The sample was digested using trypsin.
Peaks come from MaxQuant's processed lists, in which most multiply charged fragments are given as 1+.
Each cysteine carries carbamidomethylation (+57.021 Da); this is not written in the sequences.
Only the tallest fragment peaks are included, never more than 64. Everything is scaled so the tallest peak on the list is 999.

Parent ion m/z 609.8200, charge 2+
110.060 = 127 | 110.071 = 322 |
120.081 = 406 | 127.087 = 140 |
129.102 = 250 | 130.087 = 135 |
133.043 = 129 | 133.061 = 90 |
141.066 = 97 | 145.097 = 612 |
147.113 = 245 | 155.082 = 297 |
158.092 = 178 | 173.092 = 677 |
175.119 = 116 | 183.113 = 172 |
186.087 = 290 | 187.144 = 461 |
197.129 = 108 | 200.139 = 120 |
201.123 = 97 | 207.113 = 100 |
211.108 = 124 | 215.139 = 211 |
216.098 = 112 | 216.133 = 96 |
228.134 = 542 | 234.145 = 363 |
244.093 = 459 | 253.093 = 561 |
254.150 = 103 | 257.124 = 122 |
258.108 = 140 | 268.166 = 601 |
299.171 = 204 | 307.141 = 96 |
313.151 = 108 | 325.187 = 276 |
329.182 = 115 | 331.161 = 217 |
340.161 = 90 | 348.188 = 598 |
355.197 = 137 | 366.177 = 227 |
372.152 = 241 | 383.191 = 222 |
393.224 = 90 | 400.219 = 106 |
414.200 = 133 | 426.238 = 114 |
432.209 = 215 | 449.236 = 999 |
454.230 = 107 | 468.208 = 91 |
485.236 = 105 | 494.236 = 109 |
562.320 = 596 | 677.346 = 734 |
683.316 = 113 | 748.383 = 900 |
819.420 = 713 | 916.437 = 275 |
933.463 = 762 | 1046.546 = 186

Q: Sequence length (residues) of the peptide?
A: 12 residues in total.

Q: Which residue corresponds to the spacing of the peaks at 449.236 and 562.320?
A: Observed difference: 113.084. Matching residue: leucine or isoleucine (L/I). Residue mass: 113.084.

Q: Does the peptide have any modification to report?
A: Negative.

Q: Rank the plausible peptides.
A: ATLNAADITNSK (0.99)

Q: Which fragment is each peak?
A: 129.102 (y1-H2O), 130.087 (y1-NH3), 145.097 (a2), 147.113 (y1), 155.082 (b2-H2O), 158.092 (internal-NA-CO), 173.092 (b2), 186.087 (internal-NA), 187.144 (internal-TL-CO), 197.129 (internal-TL-H2O), 200.139 (internal-LN-CO), 215.139 (internal-TL), 216.098 (internal-TN), 216.133 (y2-H2O), 228.134 (internal-LN), 234.145 (y2), 257.124 (internal-NAA), 258.108 (internal-AAD), 268.166 (b3-H2O), 299.171 (internal-LNA), 329.182 (internal-TLN), 331.161 (y3-NH3), 348.188 (y3), 372.152 (internal-NAAD), 383.191 (b4-NH3), 400.219 (b4), 432.209 (y4-NH3), 449.236 (y4), 454.230 (b5-NH3), 562.320 (y5), 677.346 (y6), 748.383 (y7), 819.420 (y8), 916.437 (y9-NH3), 933.463 (y9), 1046.546 (y10)

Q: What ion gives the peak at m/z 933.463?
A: m/z 933.463: y9, the last 9 residues (NAADITNSK), charge 1+.